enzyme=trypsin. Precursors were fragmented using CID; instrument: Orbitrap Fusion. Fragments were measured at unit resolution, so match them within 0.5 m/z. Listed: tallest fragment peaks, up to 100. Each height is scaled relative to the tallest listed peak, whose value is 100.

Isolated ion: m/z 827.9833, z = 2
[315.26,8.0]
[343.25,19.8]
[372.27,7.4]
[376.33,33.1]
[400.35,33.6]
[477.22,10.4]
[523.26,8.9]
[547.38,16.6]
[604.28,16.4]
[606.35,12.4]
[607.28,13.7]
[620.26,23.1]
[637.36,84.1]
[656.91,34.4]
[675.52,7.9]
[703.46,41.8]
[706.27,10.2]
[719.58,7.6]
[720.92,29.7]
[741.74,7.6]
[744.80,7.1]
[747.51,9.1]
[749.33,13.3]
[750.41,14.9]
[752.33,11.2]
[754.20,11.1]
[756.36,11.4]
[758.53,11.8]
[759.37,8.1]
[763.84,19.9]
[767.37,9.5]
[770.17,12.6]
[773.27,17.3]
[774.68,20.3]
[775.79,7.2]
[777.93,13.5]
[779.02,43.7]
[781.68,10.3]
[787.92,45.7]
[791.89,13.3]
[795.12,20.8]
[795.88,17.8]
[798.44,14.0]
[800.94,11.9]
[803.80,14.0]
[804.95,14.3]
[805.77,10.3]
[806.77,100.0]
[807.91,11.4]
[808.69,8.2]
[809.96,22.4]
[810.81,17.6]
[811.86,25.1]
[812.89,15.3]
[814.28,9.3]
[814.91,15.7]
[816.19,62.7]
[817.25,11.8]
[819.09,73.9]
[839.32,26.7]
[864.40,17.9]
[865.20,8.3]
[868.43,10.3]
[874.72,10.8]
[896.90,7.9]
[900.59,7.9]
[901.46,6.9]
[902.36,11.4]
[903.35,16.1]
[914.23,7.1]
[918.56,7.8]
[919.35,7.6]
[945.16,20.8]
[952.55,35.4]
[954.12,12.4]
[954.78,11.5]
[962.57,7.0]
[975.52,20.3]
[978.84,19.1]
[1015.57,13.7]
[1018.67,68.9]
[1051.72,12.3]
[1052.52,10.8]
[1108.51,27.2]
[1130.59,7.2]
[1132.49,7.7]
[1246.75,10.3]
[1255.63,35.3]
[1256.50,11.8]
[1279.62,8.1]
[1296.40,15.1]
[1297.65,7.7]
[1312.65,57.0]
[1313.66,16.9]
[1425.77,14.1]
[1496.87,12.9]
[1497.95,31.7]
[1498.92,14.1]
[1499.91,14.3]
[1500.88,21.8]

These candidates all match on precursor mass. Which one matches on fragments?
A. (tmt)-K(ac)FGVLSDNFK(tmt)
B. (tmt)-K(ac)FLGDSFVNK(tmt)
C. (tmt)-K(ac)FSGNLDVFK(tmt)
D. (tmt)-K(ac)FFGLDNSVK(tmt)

Candidate A: (tmt)-K(ac)FGVLSDNFK(tmt). Series b and y, matched ions: 19 for A, 7 for B, 10 for C and 8 for D.

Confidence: 0.99
Assignments: 376.33 -> y1, 523.26 -> y2, 637.36 -> y3, 752.33 -> y4, 839.32 -> y5, 952.55 -> y6, 1051.72 -> y7, 1108.51 -> y8, 1255.63 -> y9, 400.35 -> b1, 547.38 -> b2, 604.28 -> b3, 703.46 -> b4, 1018.67 -> b7, 1132.49 -> b8, 1279.62 -> b9, 798.44 -> b5-H2O, 372.27 -> a1, 675.52 -> a4, 819.09 -> prec-H2O^2, 1256.50 -> y9 iso1